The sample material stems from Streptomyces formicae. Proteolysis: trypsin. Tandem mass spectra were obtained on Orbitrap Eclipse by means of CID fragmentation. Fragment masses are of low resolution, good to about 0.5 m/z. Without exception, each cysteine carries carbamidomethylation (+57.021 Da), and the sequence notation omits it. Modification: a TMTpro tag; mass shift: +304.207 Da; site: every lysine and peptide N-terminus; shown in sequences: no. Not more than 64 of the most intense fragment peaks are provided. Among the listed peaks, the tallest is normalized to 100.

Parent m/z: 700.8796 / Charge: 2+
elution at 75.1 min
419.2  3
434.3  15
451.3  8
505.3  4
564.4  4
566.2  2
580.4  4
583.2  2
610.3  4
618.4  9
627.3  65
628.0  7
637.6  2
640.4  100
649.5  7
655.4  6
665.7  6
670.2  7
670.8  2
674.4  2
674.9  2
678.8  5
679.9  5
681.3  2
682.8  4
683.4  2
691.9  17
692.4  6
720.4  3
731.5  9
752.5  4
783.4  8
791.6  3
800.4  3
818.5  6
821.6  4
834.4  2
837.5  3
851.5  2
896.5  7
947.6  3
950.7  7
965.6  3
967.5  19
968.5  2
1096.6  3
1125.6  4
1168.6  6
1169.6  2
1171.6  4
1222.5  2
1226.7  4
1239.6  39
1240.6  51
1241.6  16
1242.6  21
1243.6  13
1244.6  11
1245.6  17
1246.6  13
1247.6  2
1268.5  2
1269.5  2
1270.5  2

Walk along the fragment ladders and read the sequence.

Precursor record: m/z 700.8796 | charge 2+ | neutral mass 1399.745 Da.

From the C-terminus, the y series, with water plus one proton (19.018) as its origin:
y? 583.2: +564.2 = a gap that this step does not resolve
y? 670.2: +87.0 = S
y? 783.4: +113.2 = L/I
y? 896.5: +113.1 = L/I
y? 967.5: +71.0 = A
What is left from the last y ion to MH+: 433.3 = E with the terminal +304.21

b series, N-terminal end first, starting from the mass of a proton (1.007):
b1 434.3: +433.3 = E with the terminal +304.21
b2 505.3: +71.0 = A
b3 618.4: +113.1 = L/I
b4 731.5: +113.1 = L/I
b5 818.5: +87.0 = S
b6 965.6: +147.1 = F
b7 1125.6: +160.0 = C(+57.02)
b8 1226.7: +101.1 = T
Final b -> MH+ less water: 156.0 = R

Matched to EALLSFCTR, 1399.745 Da calc. The masses do not tell L from I, so that choice is not read from the ladders.

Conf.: 99%
Annotated peaks: y3-NH3 at 419.2 | b1 at 434.3 | b2 at 505.3 | y4 at 583.2 | b3 at 618.4 | y5 at 670.2 | prec-H2O 2+ at 691.9 | b4 at 731.5 | y6 at 783.4 | b5-H2O at 800.4 | b5 at 818.5 | y7 at 896.5 | b6-H2O at 947.6 | b6 at 965.6 | y8 at 967.5 | y8 iso1 at 968.5 | b7 at 1125.6 | b8 at 1226.7